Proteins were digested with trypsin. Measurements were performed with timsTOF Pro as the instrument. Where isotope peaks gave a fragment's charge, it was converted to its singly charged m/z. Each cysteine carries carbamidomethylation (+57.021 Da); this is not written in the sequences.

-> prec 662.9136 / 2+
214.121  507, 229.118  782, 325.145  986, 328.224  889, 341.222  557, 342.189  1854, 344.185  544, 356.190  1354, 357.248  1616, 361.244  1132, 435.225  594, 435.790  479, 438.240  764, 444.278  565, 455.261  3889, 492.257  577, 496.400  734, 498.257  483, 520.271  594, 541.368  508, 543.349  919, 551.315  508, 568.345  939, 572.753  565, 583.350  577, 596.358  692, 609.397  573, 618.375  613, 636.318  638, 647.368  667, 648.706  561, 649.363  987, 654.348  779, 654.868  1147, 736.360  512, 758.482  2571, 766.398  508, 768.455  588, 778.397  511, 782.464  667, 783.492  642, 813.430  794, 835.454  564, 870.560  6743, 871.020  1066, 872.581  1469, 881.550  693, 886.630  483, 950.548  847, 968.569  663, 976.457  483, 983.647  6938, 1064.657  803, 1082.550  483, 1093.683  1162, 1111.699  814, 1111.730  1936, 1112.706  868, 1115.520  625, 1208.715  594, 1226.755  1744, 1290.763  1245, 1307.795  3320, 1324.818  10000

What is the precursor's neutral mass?
1323.813 Da, calculated as (m/z − 1.00728) × 2.

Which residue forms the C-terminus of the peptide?
Lysine, K.

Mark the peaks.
{"b2": 214.121, "b3-NH3": 325.145, "int(NQL)": 356.190, "y3": 357.248, "y7 2+": 435.790, "b4-NH3": 438.240, "y4": 444.278, "b4": 455.261, "y5": 543.349, "b5-NH3": 551.315, "b5": 568.345, "b6": 782.464, "y7": 870.560, "b7": 881.550, "b8-H2O": 950.548, "b8": 968.569, "y8": 983.647, "y9-H2O": 1093.683, "y9": 1111.699, "y9 13C": 1112.706, "y10-NH3": 1208.715, "prec": 1324.818}

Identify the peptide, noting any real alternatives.
VNQLLK(hib)VSLPK (confidence 90%)

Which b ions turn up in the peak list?
b2, b4, b5, b6, b7 and b8.

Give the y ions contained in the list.
y3, y4, y5, y7, y8 and y9.